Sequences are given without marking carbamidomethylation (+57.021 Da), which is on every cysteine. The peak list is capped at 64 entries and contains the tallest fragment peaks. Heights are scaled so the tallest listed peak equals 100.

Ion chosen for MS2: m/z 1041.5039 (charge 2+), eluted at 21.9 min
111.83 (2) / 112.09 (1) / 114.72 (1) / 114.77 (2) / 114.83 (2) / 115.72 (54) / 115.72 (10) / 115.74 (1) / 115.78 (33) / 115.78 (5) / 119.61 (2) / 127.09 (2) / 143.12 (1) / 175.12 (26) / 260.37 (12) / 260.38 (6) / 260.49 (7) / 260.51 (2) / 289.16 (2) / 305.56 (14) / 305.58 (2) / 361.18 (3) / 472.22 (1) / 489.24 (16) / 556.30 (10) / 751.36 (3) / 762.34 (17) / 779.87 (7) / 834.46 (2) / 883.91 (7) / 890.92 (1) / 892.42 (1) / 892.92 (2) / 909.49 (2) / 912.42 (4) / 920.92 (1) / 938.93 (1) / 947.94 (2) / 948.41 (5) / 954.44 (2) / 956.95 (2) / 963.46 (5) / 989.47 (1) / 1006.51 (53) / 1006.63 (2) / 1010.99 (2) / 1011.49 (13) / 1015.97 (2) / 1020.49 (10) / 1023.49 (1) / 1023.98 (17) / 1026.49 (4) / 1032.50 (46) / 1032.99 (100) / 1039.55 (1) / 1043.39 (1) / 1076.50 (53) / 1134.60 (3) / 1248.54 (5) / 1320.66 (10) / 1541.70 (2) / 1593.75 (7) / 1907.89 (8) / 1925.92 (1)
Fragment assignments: R-NH3 immonium 112.09; a2 143.12; y1 175.12; y3 361.18; y4-NH3 472.22; y4 489.24; y14++ 751.36; y7 762.34; y15++ 779.87; b9 834.46; y17-NH3++ 883.91; y17++ 892.42; y17++ iso1 892.92; y18-NH3++ 912.42; y18++ 920.92; y19-NH3++ 947.94; y9 948.41; b20++ 954.44; b11-NH3 989.47; b11 1006.51; prec-H2O++ 1032.50; prec-NH3++ 1032.99; y10 1076.50; b12 1134.60; y12 1248.54; b14 1320.66; y15-NH3 1541.70; b17 1593.75; b20 1907.89
Putative peptide: GIAGPQGPRGDKGESGEQGER
Probability correct: 99%
Other possibilities: -
Mods: none
Theoretical neutral mass: 2080.9886 Da
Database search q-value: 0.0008
Residues the ladder does not order: G1-A3, P5-Q6, P8-R9, G10-D11, G13-E14, S15-E17, G19-E20

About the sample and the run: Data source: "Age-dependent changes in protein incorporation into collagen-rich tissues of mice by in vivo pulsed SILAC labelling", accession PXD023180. The sample is from Mus musculus. Sample details: treatment: pulsed SILAC heavy lysine diet. Digestion of the proteins employed trypsin. Fragment ions were generated by HCD.